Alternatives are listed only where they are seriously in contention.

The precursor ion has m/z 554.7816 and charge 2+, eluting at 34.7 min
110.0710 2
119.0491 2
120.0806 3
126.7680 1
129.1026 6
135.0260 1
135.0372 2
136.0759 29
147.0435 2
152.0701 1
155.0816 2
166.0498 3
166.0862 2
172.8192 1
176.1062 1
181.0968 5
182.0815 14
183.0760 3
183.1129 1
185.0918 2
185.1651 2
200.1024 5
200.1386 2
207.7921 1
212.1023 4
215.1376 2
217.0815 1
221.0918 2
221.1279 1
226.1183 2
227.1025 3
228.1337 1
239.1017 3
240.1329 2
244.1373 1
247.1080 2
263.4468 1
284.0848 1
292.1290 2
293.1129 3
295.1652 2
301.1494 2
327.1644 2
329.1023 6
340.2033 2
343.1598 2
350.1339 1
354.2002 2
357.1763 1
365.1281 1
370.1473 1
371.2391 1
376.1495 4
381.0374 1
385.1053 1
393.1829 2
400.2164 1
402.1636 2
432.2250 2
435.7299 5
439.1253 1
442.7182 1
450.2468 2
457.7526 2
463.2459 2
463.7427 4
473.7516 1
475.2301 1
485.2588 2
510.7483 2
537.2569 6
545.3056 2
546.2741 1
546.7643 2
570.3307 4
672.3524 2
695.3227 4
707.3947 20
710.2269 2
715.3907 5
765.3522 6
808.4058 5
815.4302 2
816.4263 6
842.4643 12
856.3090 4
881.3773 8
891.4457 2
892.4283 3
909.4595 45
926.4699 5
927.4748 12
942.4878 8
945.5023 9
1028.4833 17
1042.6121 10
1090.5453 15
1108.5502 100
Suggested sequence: AQTLRHYGY (near certain)
Mods: none | Chemical formula: C50H73N15O14 | Calculated mass: 1107.5461 Da | Species: Homo sapiens | Precursor neutral mass: 1107.549 Da
Fragment annotation:
- imm H, 110.0710
- imm Y, 136.0759
- y1, 182.0815
- b2-NH3, 183.0760
- b2, 200.1024
- y2-H2O, 221.0918
- y2, 239.1017
- b3, 301.1494
- b6^2, 354.2002
- internal-TLR, 371.2391
- y3, 402.1636
- b7^2, 435.7299
- y8-NH3^2, 510.7483
- b5, 570.3307
- y5, 695.3227
- b6, 707.3947
- y6, 808.4058
- y7-H2O, 891.4457
- y7-NH3, 892.4283
- y7, 909.4595
- b8, 927.4748
- precursor, 1108.5502

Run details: Sample source (organism): Homo sapiens. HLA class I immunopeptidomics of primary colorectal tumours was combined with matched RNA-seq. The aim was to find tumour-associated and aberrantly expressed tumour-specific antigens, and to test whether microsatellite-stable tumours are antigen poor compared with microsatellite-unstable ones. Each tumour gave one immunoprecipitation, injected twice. Recorded for this sample: material: primary tumor tissue (colon); clinical group: colorectal adenocarcinoma; extract: HLA class I peptides (W6/32 immunoprecipitation). These peptides were analyzed without prior protease digestion. Data acquired on Orbitrap Ascend.